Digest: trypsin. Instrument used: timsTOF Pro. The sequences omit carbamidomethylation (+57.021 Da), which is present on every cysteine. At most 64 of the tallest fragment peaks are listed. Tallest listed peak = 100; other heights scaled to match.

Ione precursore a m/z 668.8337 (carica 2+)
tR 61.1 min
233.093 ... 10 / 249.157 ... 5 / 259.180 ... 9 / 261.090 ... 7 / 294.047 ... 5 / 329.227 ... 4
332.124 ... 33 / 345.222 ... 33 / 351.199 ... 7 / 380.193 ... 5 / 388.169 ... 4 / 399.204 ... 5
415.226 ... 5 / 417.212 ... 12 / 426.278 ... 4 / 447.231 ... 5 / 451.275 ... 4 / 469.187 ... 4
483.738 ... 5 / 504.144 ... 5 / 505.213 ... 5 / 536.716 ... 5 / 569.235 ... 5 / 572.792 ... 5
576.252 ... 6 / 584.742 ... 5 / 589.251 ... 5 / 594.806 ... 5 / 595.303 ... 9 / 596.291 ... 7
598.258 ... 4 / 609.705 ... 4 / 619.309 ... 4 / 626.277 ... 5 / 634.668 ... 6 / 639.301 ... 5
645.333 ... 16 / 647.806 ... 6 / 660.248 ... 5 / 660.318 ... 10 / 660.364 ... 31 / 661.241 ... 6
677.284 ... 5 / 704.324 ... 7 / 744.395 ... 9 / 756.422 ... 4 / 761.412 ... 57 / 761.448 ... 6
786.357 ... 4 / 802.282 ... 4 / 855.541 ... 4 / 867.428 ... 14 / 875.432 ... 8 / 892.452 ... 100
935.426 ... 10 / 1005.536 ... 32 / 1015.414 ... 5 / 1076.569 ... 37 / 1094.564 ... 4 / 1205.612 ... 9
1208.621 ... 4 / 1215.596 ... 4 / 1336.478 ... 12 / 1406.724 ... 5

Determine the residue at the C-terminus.
Arginine, i.e. R.

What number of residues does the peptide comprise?
Number of residues: 12.

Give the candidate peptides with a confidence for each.
1. MEALMTTVDGIR [0.99]

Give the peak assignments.
233.093 is a2+, 261.090 is b2+, 332.124 is b3+, 345.222 is y3+, 417.212 is int ALMT, 576.252 is b5+, 660.318 is parent-NH3++, 660.364 is y6+, 761.412 is y7+, 875.432 is y8-NH3+, 892.452 is y8+, 1005.536 is y9+, 1076.569 is y10+, 1205.612 is y11+